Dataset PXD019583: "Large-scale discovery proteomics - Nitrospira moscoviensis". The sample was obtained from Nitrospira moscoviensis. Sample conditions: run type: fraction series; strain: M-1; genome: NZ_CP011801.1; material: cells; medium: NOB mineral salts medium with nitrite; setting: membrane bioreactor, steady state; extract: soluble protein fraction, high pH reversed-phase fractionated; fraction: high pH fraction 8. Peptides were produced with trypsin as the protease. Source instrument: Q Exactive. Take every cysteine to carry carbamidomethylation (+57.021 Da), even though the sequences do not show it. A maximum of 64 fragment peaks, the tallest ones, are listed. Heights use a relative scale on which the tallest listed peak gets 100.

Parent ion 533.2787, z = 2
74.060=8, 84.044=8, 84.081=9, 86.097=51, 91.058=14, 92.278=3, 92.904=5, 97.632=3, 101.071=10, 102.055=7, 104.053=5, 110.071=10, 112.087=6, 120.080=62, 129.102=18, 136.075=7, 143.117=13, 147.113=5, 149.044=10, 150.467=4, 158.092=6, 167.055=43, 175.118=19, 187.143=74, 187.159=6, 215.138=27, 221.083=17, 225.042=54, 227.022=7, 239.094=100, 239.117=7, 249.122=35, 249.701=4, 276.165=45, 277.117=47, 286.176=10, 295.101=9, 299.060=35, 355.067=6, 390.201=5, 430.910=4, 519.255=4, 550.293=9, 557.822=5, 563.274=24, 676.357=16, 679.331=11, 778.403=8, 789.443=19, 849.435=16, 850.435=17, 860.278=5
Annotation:
175.118: y1 +R
276.165: y2 +T
563.274: y5 +TAD
676.357: y6 +L
789.443: y7 +L
277.117: b2 +FE
390.201: b3 +L
158.092: y1-NH3
249.122: a2
286.176: int. LTA
74.060: imm. T
84.044: imm. E-H2O
86.097: imm. L/I
102.055: imm. E
112.087: imm. R-NH3
120.080: imm. F
Interpretation: FELLTADTR, 99%
PTMs: none | Monoisotopic mass: 1064.5502 Da | Bonds covered: 5 of 8 | Protein: PIN domain-containing protein (NITMOv2_2772, A0A0K2GE00) | Position in protein: 106-114 | Species: Nitrospira moscoviensis | Observed mass: 1064.543 Da | Order not fixed by the main ion series: F1-E2, T5-D7